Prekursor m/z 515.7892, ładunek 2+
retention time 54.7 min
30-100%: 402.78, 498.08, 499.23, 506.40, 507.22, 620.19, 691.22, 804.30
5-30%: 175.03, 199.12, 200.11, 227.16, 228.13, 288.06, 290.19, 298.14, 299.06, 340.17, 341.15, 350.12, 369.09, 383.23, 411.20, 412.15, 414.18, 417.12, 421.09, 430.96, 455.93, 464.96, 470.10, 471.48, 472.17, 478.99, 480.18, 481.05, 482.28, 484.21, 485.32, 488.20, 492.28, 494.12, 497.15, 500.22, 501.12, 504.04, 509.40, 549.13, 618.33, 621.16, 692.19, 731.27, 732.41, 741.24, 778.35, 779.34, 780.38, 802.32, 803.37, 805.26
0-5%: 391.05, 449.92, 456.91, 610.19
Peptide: LILAAQMDR
Match confidence: 99%
Competing matches: none close
Mods: none
Molecular formula: C44H79N13O13S
Monoisotopic mass: 1029.5641 Da
Explained intensity: 44%
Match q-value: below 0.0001
Measured neutral mass: 1029.564 Da
Order not shown by the fragments: none
What each peak is:
  804.30 y7
  506.40 prec-H2O²⁺
  691.22 y6
  620.19 y5
  402.78 y7²⁺
  805.26 y7 M+1
  227.16 b2
  482.28 b5
  199.12 a2
  411.20 b4
  549.13 y4
  340.17 b3
  692.19 y6 M+1
  621.16 y5 M+1
  175.03 y1
  290.19 y2
  421.09 y3
  383.23 a4
  741.24 b7
  610.19 b6

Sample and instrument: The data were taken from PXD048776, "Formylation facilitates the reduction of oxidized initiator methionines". The sample is from Escherichia coli. Recorded for this sample: method: C18 nanoLC, Orbitrap Fusion Lumos, positive mode, DDA CID. Digest: trypsin. Method used for fragmentation: CID. Fragment tolerance: 0.5 m/z.